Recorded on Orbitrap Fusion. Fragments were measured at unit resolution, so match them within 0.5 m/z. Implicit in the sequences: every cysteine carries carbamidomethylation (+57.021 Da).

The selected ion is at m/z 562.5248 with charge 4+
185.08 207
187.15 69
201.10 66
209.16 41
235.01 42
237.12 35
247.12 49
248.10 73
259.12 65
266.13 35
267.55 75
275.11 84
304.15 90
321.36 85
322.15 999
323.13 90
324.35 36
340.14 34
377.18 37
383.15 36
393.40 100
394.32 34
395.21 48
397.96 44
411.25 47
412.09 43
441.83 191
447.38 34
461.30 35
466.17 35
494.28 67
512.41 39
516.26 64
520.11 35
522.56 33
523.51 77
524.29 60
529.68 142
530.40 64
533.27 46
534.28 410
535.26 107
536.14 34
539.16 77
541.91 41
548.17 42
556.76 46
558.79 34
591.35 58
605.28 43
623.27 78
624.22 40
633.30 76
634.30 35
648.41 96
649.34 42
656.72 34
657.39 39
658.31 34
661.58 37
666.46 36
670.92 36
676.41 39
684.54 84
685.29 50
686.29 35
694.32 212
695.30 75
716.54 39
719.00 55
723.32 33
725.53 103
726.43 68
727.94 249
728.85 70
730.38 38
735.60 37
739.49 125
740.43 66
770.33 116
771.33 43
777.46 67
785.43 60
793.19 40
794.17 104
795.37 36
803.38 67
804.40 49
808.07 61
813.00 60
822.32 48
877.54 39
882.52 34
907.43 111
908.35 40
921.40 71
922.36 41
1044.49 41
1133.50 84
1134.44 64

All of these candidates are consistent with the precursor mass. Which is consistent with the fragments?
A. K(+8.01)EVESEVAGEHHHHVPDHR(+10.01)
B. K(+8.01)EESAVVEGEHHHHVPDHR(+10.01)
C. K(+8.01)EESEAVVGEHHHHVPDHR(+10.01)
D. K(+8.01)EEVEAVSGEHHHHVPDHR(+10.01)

Candidate D, K(+8.01)EEVEAVSGEHHHHVPDHR(+10.01). Totals of matched b and y ions: 24 for A, 21 for B, 21 for C and 31 for D.

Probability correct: 0.99
Peak labels:
- 185.08: y1+
- 266.13: b2+
- 304.15: y2-H2O+
- 322.15: y2+
- 377.18: b3-H2O+
- 395.21: b3+
- 494.28: b4+
- 516.26: y4-H2O+
- 534.28: y4+
- 535.26: y4+ 13C
- 605.28: b5-H2O+
- 623.27: b5+
- 624.22: b5+ 13C
- 633.30: y5+
- 634.30: y5+ 13C
- 684.54: y11++
- 694.32: b6+
- 695.30: b6+ 13C
- 727.94: y12++
- 739.49: b13++
- 770.33: y6+
- 771.33: y6+ 13C
- 907.43: y7+
- 908.35: y7+ 13C
- 1044.49: y8+